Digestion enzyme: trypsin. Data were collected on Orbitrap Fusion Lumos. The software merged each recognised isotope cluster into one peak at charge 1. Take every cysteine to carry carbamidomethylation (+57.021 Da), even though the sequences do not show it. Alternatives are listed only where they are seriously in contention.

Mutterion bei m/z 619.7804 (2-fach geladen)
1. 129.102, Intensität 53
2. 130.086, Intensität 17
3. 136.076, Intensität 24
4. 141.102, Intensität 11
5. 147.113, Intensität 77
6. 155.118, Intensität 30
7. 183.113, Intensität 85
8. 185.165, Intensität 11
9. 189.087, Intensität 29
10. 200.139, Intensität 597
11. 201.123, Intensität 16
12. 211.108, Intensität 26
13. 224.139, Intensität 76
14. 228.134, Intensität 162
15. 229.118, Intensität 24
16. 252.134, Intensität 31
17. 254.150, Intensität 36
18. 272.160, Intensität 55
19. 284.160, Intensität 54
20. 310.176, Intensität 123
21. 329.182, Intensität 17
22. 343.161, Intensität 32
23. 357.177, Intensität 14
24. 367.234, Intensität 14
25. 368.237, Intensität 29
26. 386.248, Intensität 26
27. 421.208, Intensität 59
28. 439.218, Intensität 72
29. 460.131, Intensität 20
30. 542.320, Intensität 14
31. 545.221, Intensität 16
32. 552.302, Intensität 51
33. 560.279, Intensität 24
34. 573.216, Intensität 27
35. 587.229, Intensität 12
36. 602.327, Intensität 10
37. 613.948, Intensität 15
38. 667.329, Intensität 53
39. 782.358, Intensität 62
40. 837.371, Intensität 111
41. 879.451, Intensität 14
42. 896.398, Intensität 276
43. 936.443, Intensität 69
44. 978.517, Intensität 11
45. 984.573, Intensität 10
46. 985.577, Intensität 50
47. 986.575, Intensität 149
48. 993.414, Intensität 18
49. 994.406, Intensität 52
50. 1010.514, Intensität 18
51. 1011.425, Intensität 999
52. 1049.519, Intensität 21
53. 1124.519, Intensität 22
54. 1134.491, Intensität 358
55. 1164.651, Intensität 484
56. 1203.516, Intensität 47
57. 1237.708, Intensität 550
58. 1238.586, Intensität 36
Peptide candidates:
- NLDNDDIEYK (0.99)
Modified residues: none
Chemical formula: C52H79N13O22
Monoisotopic mass: 1237.5463 Da
Precursor mass error: -0.0 ppm
Matched intensity: 53%
Precursor neutral mass: 1237.546 Da
Order not fixed by the main ion series: none
Peak identities: 147.113 is y1, 310.176 is y2, 439.218 is y3, 552.302 is y4, 667.329 is y5, 782.358 is y6, 896.398 is y7, 1011.425 is y8, 1124.519 is y9, 228.134 is b2, 343.161 is b3, 129.102 is y1-18, 130.086 is y1-17, 421.208 is y3-18, 993.414 is y8-18, 994.406 is y8-17, 211.108 is b2-17, 200.139 is a2, 201.123 is LD-28 internal, 229.118 is LD internal, 460.131 is DNDD internal, 136.076 is imm. Y